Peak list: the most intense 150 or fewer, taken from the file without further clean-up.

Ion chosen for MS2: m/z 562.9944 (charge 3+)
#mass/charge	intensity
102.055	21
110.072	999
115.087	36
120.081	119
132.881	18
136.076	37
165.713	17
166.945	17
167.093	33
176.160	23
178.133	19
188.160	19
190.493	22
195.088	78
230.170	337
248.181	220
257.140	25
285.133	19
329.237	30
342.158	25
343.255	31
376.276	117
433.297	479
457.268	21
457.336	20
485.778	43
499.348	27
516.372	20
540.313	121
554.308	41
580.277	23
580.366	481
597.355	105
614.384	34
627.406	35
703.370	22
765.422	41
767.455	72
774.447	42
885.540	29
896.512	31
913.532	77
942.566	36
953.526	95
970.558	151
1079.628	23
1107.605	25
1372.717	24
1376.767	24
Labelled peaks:
y1 +K(+229.16) 376.276
y2 +G 433.297
y3 +F 580.366
y5 +GH 774.447
b1 +(+229.16)-I 343.255
b3 +RD 614.384
b6 +LGE 913.532
b6++ 457.268
b7 +G 970.558
b7++ 485.778
b8 +H 1107.605
b8++ 554.308
b3-NH3 597.355
b5-NH3 767.455
b6-NH3 896.512
b7-NH3 953.526
a6 885.540
int. GH-CO 167.093
int. GH 195.088
int. HF-CO 257.140
int. HF 285.133
int. GHF 342.158
imm E 102.055
imm H 110.072
imm F 120.081
tag ion 230.170
Candidates, best first: {"(+229.16)-IRDLGEGHFGK(+229.16)": "99%"}
Modified residues: a TMT 6/10/11-plex tag on the N-terminus and a TMT 6/10/11-plex tag on K11
Elemental formula: C70[13C]8H125N19[15N]2O20
Error: -0.3 ppm
Residues the ladder does not order: R2-D3, L4-E6

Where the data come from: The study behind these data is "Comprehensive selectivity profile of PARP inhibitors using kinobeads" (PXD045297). Sample: Homo sapiens. The sample: material: lysate mix of HEK293, K-562, HepG2 cells and placenta; method: kinobeads pull-down, TMT labelled. The protease here was trypsin.